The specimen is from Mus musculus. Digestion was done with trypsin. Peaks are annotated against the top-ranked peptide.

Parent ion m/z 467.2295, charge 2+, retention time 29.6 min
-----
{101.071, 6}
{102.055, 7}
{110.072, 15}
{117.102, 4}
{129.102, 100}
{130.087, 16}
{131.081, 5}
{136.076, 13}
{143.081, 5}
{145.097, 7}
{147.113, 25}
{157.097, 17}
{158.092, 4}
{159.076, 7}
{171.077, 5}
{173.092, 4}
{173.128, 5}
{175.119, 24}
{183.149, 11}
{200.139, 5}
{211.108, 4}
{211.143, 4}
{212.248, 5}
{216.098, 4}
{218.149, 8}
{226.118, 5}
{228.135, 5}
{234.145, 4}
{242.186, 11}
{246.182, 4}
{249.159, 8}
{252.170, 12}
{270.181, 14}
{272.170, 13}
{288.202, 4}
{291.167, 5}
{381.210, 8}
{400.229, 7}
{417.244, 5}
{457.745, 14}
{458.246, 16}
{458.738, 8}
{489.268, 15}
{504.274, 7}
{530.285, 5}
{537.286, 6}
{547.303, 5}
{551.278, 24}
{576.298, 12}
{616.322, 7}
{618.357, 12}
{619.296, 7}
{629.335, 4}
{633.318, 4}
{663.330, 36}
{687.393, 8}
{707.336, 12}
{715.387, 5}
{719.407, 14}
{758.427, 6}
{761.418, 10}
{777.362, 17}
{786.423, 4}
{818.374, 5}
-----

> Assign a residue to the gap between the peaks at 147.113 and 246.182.
The separation is 99.069, consistent with valine (V) at residue mass 99.068.

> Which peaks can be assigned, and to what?
147.113: y1
246.182: y2
504.274: y4
619.296: y5
777.362: y7
157.097: b2
130.087: y1-NH3
226.118: b3-H2O
129.102: a2
102.055: imm. E

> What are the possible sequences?
GVSADEEVK (secure)

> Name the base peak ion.
Peak m/z 129.102 -> a2: the first 2 residues (GV), charge 1+, minus CO.

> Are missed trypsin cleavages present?
No missed cleavages.

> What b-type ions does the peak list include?
b2.

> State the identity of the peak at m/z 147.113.
Assignment for m/z 147.113: y1, i.e. the last residue (K), charge 1+.